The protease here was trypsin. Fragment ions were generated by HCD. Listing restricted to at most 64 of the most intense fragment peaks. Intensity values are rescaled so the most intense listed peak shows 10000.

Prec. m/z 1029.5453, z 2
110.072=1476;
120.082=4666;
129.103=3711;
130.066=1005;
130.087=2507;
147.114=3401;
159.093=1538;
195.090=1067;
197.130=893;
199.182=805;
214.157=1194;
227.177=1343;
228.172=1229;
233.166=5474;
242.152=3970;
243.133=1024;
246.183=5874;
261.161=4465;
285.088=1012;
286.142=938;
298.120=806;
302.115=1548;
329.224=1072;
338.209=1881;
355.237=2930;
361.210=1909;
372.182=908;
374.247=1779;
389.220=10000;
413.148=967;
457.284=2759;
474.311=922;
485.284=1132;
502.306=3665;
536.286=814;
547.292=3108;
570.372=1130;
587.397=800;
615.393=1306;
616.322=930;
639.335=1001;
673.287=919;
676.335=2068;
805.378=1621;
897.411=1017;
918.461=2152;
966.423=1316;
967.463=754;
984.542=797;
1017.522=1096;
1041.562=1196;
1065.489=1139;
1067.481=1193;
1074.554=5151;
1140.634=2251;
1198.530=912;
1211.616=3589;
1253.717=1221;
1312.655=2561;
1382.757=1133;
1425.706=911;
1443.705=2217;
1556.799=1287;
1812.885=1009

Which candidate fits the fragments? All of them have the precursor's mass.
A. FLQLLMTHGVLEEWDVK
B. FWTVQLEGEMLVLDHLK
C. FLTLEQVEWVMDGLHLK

Selected: A, FLQLLMTHGVLEEWDVK.

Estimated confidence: 99%
Peak assignments: 110.07 is immonium H | 120.08 is immonium F | 129.10 is y1-H2O | 130.09 is y1-NH3 | 147.11 is y1 | 159.09 is immonium W | 195.09 is internal HG | 199.18 is internal LL-CO | 214.16 is internal LQ-CO | 227.18 is internal LL | 228.17 is y2-H2O | 233.17 is a2 | 242.15 is internal LQ | 246.18 is y2 | 261.16 is b2 | 302.12 is internal WD | 355.24 is internal LQL | 361.21 is y3 | 372.18 is internal LEE | 389.22 is b3 | 474.31 is a4 | 485.28 is b4-NH3 | 502.31 is b4 | 547.29 is y4 | 587.40 is a5 | 615.39 is b5 | 676.34 is y5 | 805.38 is y6 | 918.46 is y7 | 984.54 is b8 | 1017.52 is y8 | 1041.56 is b9 | 1074.55 is y9 | 1140.63 is b10 | 1211.62 is y10 | 1253.72 is b11 | 1312.66 is y11 | 1382.76 is b12 | 1425.71 is y12-H2O | 1443.71 is y12 | 1556.80 is y13